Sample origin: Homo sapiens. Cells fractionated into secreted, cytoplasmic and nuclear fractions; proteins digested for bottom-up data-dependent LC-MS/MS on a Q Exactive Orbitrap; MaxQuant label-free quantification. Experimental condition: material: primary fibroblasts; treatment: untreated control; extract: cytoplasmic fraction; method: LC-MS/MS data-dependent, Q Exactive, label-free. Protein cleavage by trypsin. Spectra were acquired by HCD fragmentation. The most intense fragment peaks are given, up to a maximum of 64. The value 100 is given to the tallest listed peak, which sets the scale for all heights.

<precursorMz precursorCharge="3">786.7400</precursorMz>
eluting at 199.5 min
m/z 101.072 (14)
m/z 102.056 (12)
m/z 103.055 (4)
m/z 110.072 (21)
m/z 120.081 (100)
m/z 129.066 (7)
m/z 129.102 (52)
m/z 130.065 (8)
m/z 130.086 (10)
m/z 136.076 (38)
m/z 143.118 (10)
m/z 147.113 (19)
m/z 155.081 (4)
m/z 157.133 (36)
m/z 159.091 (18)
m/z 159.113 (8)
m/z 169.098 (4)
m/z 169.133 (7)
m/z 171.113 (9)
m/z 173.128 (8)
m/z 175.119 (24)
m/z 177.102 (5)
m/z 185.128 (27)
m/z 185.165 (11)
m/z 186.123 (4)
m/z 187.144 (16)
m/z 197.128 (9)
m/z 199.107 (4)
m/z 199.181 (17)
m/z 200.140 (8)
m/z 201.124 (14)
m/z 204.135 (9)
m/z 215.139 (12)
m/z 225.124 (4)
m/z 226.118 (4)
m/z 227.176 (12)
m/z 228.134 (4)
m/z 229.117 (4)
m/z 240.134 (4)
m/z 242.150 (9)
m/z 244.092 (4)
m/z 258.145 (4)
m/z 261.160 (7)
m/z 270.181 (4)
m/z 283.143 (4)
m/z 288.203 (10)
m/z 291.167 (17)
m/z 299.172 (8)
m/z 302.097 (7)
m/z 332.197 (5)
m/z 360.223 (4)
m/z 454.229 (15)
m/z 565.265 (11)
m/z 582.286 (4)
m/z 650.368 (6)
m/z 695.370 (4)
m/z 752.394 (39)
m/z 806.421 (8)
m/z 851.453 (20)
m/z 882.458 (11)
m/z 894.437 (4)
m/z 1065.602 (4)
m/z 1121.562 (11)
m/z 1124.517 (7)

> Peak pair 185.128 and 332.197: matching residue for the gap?
Observed difference: 147.069. Matching residue: phenylalanine (F). Residue mass: 147.068.

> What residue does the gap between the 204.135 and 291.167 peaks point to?
The interval measures 87.032 and matches serine (S), residue mass 87.032.

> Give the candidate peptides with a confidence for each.
1. ALFWKEEM[+15.9949]ELTLVGLQYSGK	98%

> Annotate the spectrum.
101.072 is immonium Q; 102.056 is immonium E; 120.081 is immonium F; 129.102 is y1-H2O; 130.086 is y1-NH3; 136.076 is immonium Y; 143.118 is internal GL-CO; 147.113 is y1; 157.133 is a2; 159.091 is immonium W; 171.113 is internal GL; 185.128 is b2; 186.123 is y2-H2O; 187.144 is internal LT-CO; 197.128 is internal LT-H2O; 204.135 is y2; 215.139 is internal LT; 240.134 is internal KE-H2O; 242.150 is internal LQ; 258.145 is internal KE; 261.160 is internal LF; 270.181 is internal LVG; 291.167 is y3; 299.172 is internal GLQ; 332.197 is b3; 454.229 is y4; 565.265 is y5-NH3; 582.286 is y5; 695.370 is y6; 752.394 is y7; 851.453 is y8; 1065.602 is y10

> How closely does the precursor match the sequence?
Calc. m/z 786.7399, error +0.2 ppm.

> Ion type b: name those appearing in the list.
b2 and b3.

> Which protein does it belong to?
ADP-ribosylation factor-like protein 8A (ARL8A, Q96BM9), residues 14 to 33.

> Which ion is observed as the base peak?
The peak at m/z 120.081 is the ion immonium F, which here means the immonium ion of phenylalanine.